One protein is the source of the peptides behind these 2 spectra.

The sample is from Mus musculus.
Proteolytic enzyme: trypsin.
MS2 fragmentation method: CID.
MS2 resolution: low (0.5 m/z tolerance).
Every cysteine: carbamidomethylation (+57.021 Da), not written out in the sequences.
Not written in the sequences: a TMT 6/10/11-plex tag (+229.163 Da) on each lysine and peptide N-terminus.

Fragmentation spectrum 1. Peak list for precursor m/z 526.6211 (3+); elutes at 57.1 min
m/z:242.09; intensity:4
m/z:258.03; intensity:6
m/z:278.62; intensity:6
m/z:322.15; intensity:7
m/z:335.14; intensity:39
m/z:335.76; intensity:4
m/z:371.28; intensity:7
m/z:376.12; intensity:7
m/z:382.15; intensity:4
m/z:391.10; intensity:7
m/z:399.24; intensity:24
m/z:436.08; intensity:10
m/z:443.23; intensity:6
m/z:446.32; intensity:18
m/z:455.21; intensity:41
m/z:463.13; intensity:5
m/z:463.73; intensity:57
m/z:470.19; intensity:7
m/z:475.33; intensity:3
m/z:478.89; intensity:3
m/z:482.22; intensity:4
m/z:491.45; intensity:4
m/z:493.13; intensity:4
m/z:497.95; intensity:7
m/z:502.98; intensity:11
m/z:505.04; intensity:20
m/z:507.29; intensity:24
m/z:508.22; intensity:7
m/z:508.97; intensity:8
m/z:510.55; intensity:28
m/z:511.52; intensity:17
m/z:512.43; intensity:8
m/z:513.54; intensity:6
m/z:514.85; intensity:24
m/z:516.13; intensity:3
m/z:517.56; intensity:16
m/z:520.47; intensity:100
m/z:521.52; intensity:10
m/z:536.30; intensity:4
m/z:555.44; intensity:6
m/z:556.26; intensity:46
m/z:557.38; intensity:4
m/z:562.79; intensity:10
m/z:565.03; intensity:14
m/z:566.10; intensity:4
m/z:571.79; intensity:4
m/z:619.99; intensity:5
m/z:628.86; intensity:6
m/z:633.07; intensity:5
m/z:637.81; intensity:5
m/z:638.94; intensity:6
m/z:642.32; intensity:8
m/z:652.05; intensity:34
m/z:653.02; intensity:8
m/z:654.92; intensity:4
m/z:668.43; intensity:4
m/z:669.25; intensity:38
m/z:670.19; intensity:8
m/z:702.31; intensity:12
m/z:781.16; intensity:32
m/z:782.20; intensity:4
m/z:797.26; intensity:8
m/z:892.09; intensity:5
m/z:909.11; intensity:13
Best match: NVLIQESENFR
Confidence: high
Alternative assignments: none
Explained peaks: 322.15 = y(2), 436.08 = y(3), 565.03 = y(4), 652.05 = y(5), 781.16 = y(6), 391.10 = y(6)++, 909.11 = y(7), 455.21 = y(7)++, 443.23 = b(2), 556.26 = b(3), 669.25 = b(4), 335.14 = b(4)++, 797.26 = b(5), 399.24 = b(5)++, 463.73 = b(6)++, 507.29 = b(7)++, 702.31 = b(10)++, 562.79 = b(8)-H2O++, 520.47 = prec-H2O+++, 557.38 = b(3) isotope, 566.10 = y(4) isotope, 653.02 = y(5) isotope, 670.19 = b(4) isotope, 782.20 = y(6) isotope

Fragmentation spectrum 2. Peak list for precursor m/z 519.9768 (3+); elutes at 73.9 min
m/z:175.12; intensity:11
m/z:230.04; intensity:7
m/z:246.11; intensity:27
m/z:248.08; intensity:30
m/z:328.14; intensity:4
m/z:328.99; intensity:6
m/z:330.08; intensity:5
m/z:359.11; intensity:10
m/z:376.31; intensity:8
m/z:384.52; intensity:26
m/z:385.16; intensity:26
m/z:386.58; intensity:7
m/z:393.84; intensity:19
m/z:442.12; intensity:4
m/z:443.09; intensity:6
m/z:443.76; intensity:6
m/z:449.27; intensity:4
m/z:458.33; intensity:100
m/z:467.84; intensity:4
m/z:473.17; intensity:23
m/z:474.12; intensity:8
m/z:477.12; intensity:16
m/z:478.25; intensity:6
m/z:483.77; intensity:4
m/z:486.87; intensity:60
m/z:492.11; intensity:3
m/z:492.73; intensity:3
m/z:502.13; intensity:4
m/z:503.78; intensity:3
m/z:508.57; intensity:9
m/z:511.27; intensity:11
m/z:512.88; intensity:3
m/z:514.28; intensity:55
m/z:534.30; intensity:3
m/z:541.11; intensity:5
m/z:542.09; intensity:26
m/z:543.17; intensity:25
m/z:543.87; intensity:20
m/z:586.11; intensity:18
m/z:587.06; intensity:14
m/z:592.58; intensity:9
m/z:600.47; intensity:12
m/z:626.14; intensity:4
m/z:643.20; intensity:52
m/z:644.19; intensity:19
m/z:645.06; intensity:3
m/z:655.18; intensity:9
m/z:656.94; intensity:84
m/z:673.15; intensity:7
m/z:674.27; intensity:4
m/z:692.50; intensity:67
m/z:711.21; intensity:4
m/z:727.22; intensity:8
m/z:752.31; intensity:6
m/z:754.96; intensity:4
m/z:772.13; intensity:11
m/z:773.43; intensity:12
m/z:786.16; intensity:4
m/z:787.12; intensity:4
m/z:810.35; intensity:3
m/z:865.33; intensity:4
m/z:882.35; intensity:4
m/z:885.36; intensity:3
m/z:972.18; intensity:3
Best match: VASVSLEGLNLAR
Confidence: high
Alternative assignments: none
Explained peaks: 175.12 = y(1), 246.11 = y(2), 359.11 = y(3), 473.17 = y(4), 643.20 = y(6), 772.13 = y(7), 386.58 = y(7)++, 885.36 = y(8), 443.09 = y(8)++, 328.99 = b(1), 673.15 = b(5), 393.84 = b(6)++, 458.33 = b(7)++, 600.47 = b(10)++, 656.94 = b(11)++, 692.50 = b(12)++, 655.18 = b(5)-H2O, 384.52 = b(6)-H2O++, 486.87 = y(9)++ or b(8)++, 586.11 = y(5) or b(4), 474.12 = y(4) isotope, 644.19 = y(6) isotope, 674.27 = b(5) isotope

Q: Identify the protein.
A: Liprin-alpha-2 (Ppfia2, Q8BSS9).

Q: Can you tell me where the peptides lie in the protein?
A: NVLIQESENFR (495-505), VASVSLEGLNLAR (685-697).

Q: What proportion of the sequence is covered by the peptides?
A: 24 of its 1257 residues (2%).